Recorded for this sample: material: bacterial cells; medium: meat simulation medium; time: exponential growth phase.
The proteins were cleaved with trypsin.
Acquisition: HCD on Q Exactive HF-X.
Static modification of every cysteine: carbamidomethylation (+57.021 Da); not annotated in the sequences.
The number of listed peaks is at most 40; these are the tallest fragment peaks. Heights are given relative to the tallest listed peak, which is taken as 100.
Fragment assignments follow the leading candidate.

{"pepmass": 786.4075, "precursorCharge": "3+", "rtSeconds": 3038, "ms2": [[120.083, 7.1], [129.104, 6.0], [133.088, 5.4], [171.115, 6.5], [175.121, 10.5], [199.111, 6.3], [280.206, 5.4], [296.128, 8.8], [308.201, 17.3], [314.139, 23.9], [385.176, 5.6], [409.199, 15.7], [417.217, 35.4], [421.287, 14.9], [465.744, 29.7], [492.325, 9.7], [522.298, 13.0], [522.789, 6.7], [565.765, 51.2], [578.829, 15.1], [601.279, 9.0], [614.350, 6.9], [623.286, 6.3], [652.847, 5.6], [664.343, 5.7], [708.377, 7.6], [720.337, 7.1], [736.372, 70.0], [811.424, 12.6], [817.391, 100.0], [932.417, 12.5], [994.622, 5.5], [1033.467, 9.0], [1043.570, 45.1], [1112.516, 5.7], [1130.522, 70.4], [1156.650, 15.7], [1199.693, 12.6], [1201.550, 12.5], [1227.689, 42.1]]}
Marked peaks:
y1 175.12
y7 720.34
y8 817.39
y8 2+ 409.20
y9 932.42
y10 1033.47
y11 1130.52
y11 2+ 565.77
y12 1201.55
y12 2+ 601.28
y16 2+ 811.42
b5 623.29
b6 736.37
b7 2+ 417.22
b8 2+ 465.74
b9 1043.57
b10 1156.65
b10 2+ 578.83
b11 1227.69
b11 2+ 614.35
y11-H2O 1112.52
a6 708.38
a11 1199.69
PT-CO internal 171.12
PT internal 199.11
PTD-H2O internal 296.13
LPP internal 308.20
PTD internal 314.14
APTD internal 385.18
LPPL internal 421.29
PPLLA internal 492.33
Assignment: RSYDTLPPLLAPTDPGSATNDR (confidence 0.99)
Chemical formula: C101H161N29O36
Explained intensity: 92%
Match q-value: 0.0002
Measured neutral mass: 2356.201 Da
Order not fixed by the main ion series: R1-T5, G16-D21